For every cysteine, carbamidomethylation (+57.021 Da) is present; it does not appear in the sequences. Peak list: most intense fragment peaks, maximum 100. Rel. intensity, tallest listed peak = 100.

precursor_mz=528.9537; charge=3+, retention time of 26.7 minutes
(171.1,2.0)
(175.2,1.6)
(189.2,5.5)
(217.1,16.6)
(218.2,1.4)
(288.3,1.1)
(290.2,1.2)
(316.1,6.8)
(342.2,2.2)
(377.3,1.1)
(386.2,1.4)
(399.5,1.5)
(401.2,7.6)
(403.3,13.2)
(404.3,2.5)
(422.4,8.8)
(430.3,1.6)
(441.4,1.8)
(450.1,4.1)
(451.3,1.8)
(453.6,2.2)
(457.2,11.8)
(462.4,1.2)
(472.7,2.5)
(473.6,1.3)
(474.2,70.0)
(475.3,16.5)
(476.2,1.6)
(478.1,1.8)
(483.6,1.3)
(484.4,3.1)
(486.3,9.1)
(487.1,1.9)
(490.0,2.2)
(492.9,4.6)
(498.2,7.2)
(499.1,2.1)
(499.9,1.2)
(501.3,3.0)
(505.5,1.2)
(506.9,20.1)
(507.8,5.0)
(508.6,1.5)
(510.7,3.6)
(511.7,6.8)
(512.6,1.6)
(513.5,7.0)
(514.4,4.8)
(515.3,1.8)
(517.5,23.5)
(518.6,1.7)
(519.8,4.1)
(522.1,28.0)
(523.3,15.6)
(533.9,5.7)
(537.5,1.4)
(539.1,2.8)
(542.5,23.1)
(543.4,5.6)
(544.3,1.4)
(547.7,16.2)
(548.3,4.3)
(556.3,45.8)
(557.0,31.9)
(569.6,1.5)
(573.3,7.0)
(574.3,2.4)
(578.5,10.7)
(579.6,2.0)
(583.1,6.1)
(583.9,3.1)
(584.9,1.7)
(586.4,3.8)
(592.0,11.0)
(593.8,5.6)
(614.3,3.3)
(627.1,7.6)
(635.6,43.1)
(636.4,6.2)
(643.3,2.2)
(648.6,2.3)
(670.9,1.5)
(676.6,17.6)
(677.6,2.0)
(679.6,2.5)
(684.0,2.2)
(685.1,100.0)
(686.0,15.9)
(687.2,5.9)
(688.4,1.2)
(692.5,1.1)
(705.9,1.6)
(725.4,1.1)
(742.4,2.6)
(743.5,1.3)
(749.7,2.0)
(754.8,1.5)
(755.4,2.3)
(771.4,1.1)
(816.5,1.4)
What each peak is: 403.3 is y3 | 474.2 is y4 | 573.3 is y5 | 422.4 is y7^2 | 486.3 is y8^2 | 522.1 is y9^2 | 578.5 is y10^2 | 635.6 is y11^2 | 685.1 is y12^2 | 217.1 is b2 | 316.1 is b3 | 614.3 is b6 | 742.4 is b7 | 506.9 is b9^2 | 556.3 is b10^2 | 592.0 is b11^2 | 189.2 is a2 | 457.2 is y12^3 or y4-17 | 404.3 is y3 M+1 | 475.3 is y4 M+1 | 574.3 is y5 M+1 | 743.5 is b7 M+1
Top hit: SEVNLAQRNVALDR
Confidence in the match: 0.99
Close rivals: none close
Elemental formula: C65H113N23O23
Monoisotopic mass: 1583.8380 Da
Error: +0.8 ppm
Explained intensity: 56%
Bond coverage: 9 of 13
Measured neutral mass: 1583.839 Da
Order taken from the database: S1-E2, R8-N9, L12-R14

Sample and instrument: The sample: run type: standard; material: synthetic tryptic peptide pool. Mass spectrometer Orbitrap Fusion ETD, fragmentation CID. MS2 resolution: low (0.5 m/z tolerance). No biological sample was used; the peptides were synthesised.